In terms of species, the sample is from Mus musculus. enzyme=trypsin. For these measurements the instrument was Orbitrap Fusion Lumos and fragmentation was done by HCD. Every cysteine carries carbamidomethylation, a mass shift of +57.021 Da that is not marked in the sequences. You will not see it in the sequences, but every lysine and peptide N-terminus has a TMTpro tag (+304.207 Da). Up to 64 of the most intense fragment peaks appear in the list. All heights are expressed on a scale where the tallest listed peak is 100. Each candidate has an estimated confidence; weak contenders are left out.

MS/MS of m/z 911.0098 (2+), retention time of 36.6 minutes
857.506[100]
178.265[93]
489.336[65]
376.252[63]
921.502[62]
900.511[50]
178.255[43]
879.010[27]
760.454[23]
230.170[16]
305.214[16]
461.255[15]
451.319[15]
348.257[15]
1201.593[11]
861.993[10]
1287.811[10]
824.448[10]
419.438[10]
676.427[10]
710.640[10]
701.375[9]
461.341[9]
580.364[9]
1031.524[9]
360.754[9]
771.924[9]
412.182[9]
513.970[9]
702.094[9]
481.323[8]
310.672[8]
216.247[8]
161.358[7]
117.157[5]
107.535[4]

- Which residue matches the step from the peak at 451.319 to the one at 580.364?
  Between the peaks lies a gap of 129.045, matching glutamate (E), for which the residue mass is 129.043.

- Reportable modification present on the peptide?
  Yes. Modification(s): oxidation on M9.

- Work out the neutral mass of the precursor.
  By the relation M = (m/z − 1.00728) × 2, M is 1820.005 Da.

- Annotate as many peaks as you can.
  - 451.319: y1 +K
- 580.364: y2 +E
- 824.448: y4 +PM(ox)
- 921.502: y5 +P
- 461.255: y5²⁺
- 376.252: b1 +A
- 489.336: b2 +L
- 900.511: b6
- 760.454: y4-CH4SO
- 857.506: y5-CH4SO
- 348.257: a1
- 461.341: a2
- 879.010: precursor-CH4SO²⁺
- 412.182: int(PAQD)
- 305.214: cleaved tag

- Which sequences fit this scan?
  ALPAQDPPM(ox)EK
Estimated confidence: near certain, 99%